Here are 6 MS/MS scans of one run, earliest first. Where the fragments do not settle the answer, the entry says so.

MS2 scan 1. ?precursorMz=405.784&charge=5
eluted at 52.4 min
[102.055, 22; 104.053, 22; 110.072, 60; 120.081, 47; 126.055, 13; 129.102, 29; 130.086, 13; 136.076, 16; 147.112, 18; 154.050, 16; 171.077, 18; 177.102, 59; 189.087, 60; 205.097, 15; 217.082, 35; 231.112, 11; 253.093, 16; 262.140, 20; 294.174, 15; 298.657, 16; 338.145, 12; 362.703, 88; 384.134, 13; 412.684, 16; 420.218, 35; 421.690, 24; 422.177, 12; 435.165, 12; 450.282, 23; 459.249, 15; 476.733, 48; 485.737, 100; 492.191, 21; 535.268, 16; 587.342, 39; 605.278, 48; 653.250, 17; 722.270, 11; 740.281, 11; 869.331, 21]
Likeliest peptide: SEEAHAEDSVMDHHFRK (confident, 99%)
Theoretical neutral mass: 2023.8806 Da
Fragment matches: {"102.06": "imm. E", "104.05": "imm. M", "110.07": "imm. H", "120.08": "imm. F", "129.10": "y1-H2O", "130.09": "y1-NH3", "147.11": "y1", "189.09": "a2", "217.08": "b2", "253.09": "internal-DH", "294.17": "y4++", "338.15": "internal-EAH", "362.70": "y5++", "384.13": "internal-MDH", "420.22": "y6++", "435.17": "b8++", "450.28": "y3", "476.73": "y7-H2O++", "485.74": "y7++", "535.27": "y8++", "587.34": "y4", "869.33": "b8"}

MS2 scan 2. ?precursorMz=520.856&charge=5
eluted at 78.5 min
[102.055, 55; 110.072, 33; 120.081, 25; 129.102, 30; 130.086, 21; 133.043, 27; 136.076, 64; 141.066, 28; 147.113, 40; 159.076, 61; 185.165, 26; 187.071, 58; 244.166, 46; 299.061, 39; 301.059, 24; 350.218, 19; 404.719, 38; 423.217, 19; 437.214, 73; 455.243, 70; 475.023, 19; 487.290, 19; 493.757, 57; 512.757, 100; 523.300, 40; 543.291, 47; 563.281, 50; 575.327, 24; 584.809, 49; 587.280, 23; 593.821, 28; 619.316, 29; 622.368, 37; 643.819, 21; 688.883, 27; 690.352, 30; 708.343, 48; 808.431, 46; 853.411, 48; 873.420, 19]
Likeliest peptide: VLHEAEGHIVTC[Carbamidomethyl]ETN[Deamidated]TGEVYRGK (confident, 98%)
Theoretical neutral mass: 2599.2337 Da
Fragment matches: {"102.06": "imm. E", "110.07": "imm. H", "129.10": "y1-H2O", "130.09": "y1-NH3", "133.04": "imm. C(cam)", "136.08": "imm. Y", "141.07": "internal-TG-H2O", "147.11": "y1", "159.08": "internal-TG", "185.17": "a2", "187.07": "internal-EG", "350.22": "b3", "404.72": "y7++", "437.21": "b8++", "455.24": "y8++", "493.76": "b9++", "512.76": "y9++", "523.30": "y4", "543.29": "b10++", "563.28": "y10++", "584.81": "b11-H2O++", "622.37": "y5", "808.43": "y7", "873.42": "b8"}

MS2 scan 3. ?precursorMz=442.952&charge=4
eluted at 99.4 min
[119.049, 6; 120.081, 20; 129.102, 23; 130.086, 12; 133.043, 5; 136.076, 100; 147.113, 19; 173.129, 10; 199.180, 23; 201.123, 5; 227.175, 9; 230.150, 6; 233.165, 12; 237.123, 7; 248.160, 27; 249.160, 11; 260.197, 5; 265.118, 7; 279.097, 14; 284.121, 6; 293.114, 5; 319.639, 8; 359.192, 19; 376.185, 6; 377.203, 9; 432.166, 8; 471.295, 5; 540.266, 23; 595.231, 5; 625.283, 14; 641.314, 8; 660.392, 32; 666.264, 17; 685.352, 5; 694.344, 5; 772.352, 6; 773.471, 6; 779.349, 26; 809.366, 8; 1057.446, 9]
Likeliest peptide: DC[Carbamidomethyl]RYALYDATYETK (confident, 99%)
Theoretical neutral mass: 1767.7774 Da
Fragment matches: {"129.10": "y1-H2O", "130.09": "y1-NH3", "133.04": "imm. C(cam)", "136.08": "imm. Y", "147.11": "y1", "230.15": "y2-H2O", "237.12": "internal-TY-CO", "248.16": "y2", "265.12": "internal-TY", "279.10": "internal-YD", "293.11": "internal-YE", "359.19": "y3-H2O", "377.20": "y3", "432.17": "b3", "540.27": "y4", "595.23": "b4", "641.31": "y5", "666.26": "b5", "694.34": "y6-H2O", "779.35": "b6", "809.37": "y7-H2O", "1057.45": "b8"}

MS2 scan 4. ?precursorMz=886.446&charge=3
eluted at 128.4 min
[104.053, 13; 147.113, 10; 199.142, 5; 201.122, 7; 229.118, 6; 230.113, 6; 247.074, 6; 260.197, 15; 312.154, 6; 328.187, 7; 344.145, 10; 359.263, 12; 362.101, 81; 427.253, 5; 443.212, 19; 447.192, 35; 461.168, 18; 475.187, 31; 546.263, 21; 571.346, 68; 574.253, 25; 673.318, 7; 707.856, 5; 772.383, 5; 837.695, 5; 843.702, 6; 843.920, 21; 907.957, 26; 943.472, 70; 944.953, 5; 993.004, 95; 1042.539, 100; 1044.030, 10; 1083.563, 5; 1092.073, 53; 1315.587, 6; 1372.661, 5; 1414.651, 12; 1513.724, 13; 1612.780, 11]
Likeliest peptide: MDDIVVVAQGSQASRNVSNDPDVIK (confident, 99%)
Theoretical neutral mass: 2656.3126 Da
Fragment matches: {"104.05": "imm. M", "147.11": "y1", "199.14": "internal-VV", "201.12": "internal-DI-CO", "229.12": "internal-DI", "247.07": "b2", "260.20": "y2", "312.15": "internal-PDV", "328.19": "internal-DIV", "344.15": "internal-DDI", "359.26": "y3", "362.10": "b3", "427.25": "internal-DIVV", "443.21": "internal-DDIV", "447.19": "a4", "475.19": "b4", "546.26": "a5", "571.35": "y5", "574.25": "b5", "673.32": "b6", "772.38": "b7", "843.92": "y16++", "907.96": "y17++", "943.47": "y18++", "993.00": "y19++", "1042.54": "y20++", "1083.56": "y21-NH3++", "1092.07": "y21++", "1612.78": "y15-NH3"}

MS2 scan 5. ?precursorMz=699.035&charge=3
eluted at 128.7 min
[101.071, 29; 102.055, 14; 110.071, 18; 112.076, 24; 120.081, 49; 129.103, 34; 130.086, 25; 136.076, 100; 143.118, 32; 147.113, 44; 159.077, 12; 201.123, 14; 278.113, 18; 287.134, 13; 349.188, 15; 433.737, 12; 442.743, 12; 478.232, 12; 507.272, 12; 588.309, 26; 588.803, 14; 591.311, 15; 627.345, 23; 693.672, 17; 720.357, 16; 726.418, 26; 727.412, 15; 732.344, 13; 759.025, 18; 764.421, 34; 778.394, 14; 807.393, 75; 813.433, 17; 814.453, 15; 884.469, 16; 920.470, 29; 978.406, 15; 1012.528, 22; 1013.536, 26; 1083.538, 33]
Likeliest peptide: [Acetyl]-AKQEKVSAQYLSEIEMAK (fairly confident, 90%)
Theoretical neutral mass: 2094.0667 Da
Fragment matches: {"101.07": "imm. Q", "102.06": "imm. E", "129.10": "y1-H2O", "130.09": "y1-NH3", "136.08": "imm. Y", "147.11": "y1", "159.08": "internal-SA", "201.12": "y2-NH3", "287.13": "internal-SAQ", "349.19": "y3", "433.74": "b8-H2O++", "442.74": "b8++", "478.23": "y4", "588.31": "b10++", "591.31": "y5", "627.35": "b5", "720.36": "y6", "726.42": "b6", "807.39": "y7", "813.43": "b7", "884.47": "b8", "920.47": "y8", "1012.53": "b9", "1013.54": "b9 M+1", "1083.54": "y9"}

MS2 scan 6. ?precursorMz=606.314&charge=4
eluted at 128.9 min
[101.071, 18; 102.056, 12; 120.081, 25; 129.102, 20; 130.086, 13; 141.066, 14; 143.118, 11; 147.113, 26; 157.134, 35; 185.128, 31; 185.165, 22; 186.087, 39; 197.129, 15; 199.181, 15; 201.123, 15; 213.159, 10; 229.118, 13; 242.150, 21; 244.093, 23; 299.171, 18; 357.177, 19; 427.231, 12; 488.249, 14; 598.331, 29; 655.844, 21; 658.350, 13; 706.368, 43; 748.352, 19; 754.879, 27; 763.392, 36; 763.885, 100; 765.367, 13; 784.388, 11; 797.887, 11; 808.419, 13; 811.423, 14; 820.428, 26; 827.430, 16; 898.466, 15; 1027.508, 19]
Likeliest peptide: ANLQIDQIN[Deamidated]TDLNLERSHAQK (leaning, 70%); ANLQIDQ[Deamidated]INTDLNLERSHAQK (doubtful, 25%)
Fragment matches (best match): {"101.07": "imm. Q", "102.06": "imm. E", "129.10": "y1-H2O", "130.09": "y1-NH3", "147.11": "y1", "186.09": "b2", "201.12": "internal-ID-CO", "229.12": "internal-ID", "242.15": "internal-LQ", "244.09": "internal-DQ", "299.17": "b3", "357.18": "internal-QID", "427.23": "b4", "598.33": "y10++", "655.84": "y11++", "706.37": "y12++", "754.88": "y13-H2O++", "763.89": "y13++", "811.42": "y14-H2O++", "820.43": "y14++"}

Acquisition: Sampled organism(s): Homo sapiens. The sample: material: colorectal tissue, microdissected cells (FFPE); clinical group: adenoma. Digestion protease: trypsin. Fragmentation mode: HCD.